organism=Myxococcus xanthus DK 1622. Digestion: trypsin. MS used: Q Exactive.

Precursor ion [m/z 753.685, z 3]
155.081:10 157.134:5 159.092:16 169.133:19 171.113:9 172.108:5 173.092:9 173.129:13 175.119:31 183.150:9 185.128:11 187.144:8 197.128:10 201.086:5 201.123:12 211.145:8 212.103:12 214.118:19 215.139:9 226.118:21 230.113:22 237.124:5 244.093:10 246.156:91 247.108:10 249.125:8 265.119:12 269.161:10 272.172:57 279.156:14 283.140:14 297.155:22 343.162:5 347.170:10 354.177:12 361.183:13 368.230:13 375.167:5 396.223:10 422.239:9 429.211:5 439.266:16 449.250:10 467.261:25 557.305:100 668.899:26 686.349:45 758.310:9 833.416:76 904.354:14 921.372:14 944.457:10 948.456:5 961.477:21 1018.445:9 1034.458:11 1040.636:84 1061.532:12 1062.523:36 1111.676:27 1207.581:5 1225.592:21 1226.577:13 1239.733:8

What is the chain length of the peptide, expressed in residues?
19 residues.

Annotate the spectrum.
immonium W 159.092
internal-PV-CO 169.133
y1 175.119
internal-PV 197.128
internal-TQ-H2O 212.103
b2 214.118
internal-TQ 230.113
internal-YT-CO 237.124
internal-NE 244.093
y2 246.156
internal-YT-H2O 247.108
internal-YT 265.119
y5++ 279.156
b3 343.162
y3 361.183
y5 557.305
y6 686.349
b7 758.310
y7 833.416
b8-NH3 904.354
b8 921.372
y8-NH3 944.457
y8 961.477
b9 1034.458
y9 1062.523
y10-H2O 1207.581
y10 1225.592

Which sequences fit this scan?
1. VNEGGDWYIYTQFEPVDAR	99%